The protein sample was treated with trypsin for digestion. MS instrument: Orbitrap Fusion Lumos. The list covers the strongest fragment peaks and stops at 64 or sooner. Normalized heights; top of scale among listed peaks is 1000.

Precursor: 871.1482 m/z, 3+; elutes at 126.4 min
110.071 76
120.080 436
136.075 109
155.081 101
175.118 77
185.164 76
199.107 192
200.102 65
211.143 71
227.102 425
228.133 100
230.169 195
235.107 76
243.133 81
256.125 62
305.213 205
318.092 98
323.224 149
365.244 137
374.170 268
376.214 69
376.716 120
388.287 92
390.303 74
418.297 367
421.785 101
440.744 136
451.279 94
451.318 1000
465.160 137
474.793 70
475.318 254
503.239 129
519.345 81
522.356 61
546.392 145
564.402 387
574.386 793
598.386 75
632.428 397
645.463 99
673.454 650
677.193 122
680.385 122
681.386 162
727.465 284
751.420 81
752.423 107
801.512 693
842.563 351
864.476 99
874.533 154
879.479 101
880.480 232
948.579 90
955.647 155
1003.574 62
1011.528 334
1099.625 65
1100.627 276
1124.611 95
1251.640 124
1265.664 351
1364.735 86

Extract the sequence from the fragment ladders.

The neutral mass of the precursor (m/z 871.1482, 3+) is 2610.423 Da.

y ions in order from the C-terminus, measured from water plus a proton (19.018):
y1 451.318: +432.300 = K(+304.21)
y2 564.402: +113.084 = L/I
y3 727.465: +163.063 = Y
y4 874.533: +147.068 = F
y5 1003.574: +129.041 = E
y6 1100.627: +97.053 = P
From the last y ion to the intact peptide (MH+): 1510.80 = an unread stretch

Series: b; read from: N-terminus; start: a proton (1.007):
b1 418.297: +417.290 = L/I with the terminal +304.21
b2 475.318: +57.021 = G
b3 574.386: +99.068 = V
b4 673.454: +99.068 = V
b5 801.512: +128.058 = Q
b6 948.579: +147.067 = F
b ion 1265.664: +317.085 = an unread stretch
b ion 1364.735: +99.071 = V

Across the two ladders, b 1364.735 to the complement of y 1100.627: 147.08 = F

That gives [+304.2071]-LGVVQF<gap 317.085>VFPEFYLK[+304.2071]; these steps do not settle the rest. I and L are not distinguished.

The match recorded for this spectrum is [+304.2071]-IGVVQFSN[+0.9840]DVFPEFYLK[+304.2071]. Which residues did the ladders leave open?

Gap 317.085 -> SN[+0.9840]D (317.086)
Peptide mass: 2610.423 Da (calculated).

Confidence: good
Marked peaks:
451.318 y1
574.386 b3
801.512 b5
673.454 b4
120.080 imm. F
227.102 internal PE
564.402 y2
418.297 b1
1265.664 b9
727.465 y3
1100.627 y6
374.170 internal FPE
475.318 b2
305.213 cleaved tag
199.107 internal PE-CO
874.533 y4
546.392 a3
465.160 internal FSN[+0.9840]D
136.075 imm. Y
228.133 internal VQ
645.463 a4
318.092 internal SN[+0.9840]D
948.579 b6
1364.735 b10
235.107 internal FS
390.303 a1
1003.574 y5